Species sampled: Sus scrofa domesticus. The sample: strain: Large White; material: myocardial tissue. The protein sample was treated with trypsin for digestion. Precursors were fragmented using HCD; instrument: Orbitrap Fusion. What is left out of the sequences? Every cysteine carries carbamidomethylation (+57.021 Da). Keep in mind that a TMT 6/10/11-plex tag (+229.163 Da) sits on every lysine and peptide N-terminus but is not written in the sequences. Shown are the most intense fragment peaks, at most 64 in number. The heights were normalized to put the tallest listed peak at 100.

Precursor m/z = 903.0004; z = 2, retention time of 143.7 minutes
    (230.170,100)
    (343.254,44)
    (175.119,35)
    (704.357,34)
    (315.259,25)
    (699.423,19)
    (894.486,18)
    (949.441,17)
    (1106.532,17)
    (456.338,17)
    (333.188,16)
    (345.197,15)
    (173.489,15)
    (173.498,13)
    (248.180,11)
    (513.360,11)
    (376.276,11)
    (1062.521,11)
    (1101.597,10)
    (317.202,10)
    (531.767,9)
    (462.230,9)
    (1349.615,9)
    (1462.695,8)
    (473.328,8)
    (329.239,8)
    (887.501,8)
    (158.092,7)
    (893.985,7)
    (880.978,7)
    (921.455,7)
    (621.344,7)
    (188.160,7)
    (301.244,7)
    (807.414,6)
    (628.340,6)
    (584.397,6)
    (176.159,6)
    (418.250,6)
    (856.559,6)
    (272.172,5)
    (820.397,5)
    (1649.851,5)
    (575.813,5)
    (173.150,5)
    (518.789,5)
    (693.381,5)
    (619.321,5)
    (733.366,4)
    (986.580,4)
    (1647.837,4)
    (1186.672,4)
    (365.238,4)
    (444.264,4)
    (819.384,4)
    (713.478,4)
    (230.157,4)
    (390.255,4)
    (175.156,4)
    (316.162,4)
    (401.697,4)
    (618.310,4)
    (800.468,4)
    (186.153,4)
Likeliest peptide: STSNNSELLSALALR
Match confidence: 0.99
Modifications: only the fixed ones
Theoretical neutral mass: 1803.9893 Da
Precursor mass error: -1.7 ppm
Explained intensity: 34%
Cleavages seen: 8 of 14
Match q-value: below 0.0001
Measured neutral mass: 1803.986 Da
Residues whose order the peaks leave open: S3-N4, L9-L14
Marked peaks: 158.092 (y1-NH3); 175.119 (y1); 230.170 (intact tag); 317.202 (b1); 390.255 (a2); 418.250 (b2); 619.321 (b4); 733.366 (b5); 820.397 (b6); 856.559 (y8); 893.985 (precursor-H2O^2); 894.486 (precursor-NH3^2); 949.441 (b7); 1062.521 (b8); 1186.672 (y11)
Further peaks fit a co-eluting peptide: ILGADTSVDLEETGR (2+), giving 333.188 (y3); 456.338 (b2); 462.230 (y4); 513.360 (b3); 584.397 (b4); 699.423 (b5); 704.357 (y6); 800.468 (b6); 819.384 (y7); 887.501 (b7); 1101.597 (b9); 1106.532 (y10); 1349.615 (y13); 1462.695 (y14)